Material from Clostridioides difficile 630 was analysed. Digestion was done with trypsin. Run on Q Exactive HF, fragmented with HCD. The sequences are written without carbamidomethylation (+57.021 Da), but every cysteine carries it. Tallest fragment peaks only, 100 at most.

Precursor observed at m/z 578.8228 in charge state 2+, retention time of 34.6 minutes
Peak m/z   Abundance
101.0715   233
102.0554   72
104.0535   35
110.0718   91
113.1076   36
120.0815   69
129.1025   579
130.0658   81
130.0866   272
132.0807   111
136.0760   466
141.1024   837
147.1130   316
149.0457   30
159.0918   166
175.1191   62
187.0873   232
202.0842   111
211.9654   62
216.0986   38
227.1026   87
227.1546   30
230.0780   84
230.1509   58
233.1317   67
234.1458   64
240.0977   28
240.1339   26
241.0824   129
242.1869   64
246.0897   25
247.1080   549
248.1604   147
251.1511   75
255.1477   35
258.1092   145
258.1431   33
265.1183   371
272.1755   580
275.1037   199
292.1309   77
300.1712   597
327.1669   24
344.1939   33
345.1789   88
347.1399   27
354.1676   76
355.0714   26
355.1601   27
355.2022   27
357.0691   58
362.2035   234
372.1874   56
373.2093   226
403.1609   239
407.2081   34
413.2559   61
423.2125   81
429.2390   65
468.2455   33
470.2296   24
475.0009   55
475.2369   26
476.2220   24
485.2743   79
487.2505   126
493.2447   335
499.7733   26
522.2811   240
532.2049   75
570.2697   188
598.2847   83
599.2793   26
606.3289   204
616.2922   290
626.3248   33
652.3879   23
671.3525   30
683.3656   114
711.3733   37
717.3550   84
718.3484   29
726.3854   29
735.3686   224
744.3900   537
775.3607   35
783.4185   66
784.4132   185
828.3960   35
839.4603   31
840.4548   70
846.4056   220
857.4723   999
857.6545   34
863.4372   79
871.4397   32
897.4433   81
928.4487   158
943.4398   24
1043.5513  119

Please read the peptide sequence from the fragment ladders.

For precursor m/z 578.8228 and charge 2+: neutral mass 1155.631 Da.

Start at 19.018 (water plus a proton) and follow the y series from the C-terminus:
y1 147.1130: +128.0952 = K
y3 373.2093: +226.0963 = possibly E + P
y4 487.2505: +114.0412 = N
y5 616.2922: +129.0417 = E
y6 744.3900: +128.0978 = K
y7 857.4723: +113.0823 = L/I
y8 1043.5513: +186.0790 = W
The whole peptide (MH+) lies 113.09 above the last y ion, matching L/I

b ladder, starting at 1.007 for a proton, read from the N-terminus:
b2 300.1712: +299.1639 = possibly L/I + W
b3 413.2559: +113.0847 = L/I

That gives LWLKEN(226.0963 Da)K; these steps do not settle the rest. I and L are not distinguished.

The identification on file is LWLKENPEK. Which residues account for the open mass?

226.0963 = PE (calculated 226.095)
Calculated mass 1155.629 Da; observed 1155.631 Da.

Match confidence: 0.99
Ions assigned: {"imm(E)": 102.0554, "y_1-H2O": 129.1025, "y_1-NH3": 130.0866, "y_1": 147.1130, "imm(W)": 159.0918, "y_2-H2O": 258.1431, "a_2": 272.1755, "b_2": 300.1712, "y_3-H2O": 355.2022, "int. KEN": 372.1874, "y_3": 373.2093, "b_3": 413.2559, "y_7++": 429.2390, "y_4-NH3": 470.2296, "int. LKEN": 485.2743, "y_4": 487.2505, "y_8++": 522.2811, "y_5-H2O": 598.2847, "y_5": 616.2922, "b_5-H2O": 652.3879, "y_6-H2O": 726.3854, "y_6": 744.3900, "y_7-H2O": 839.4603, "y_7-NH3": 840.4548, "y_7": 857.4723, "y_8": 1043.5513}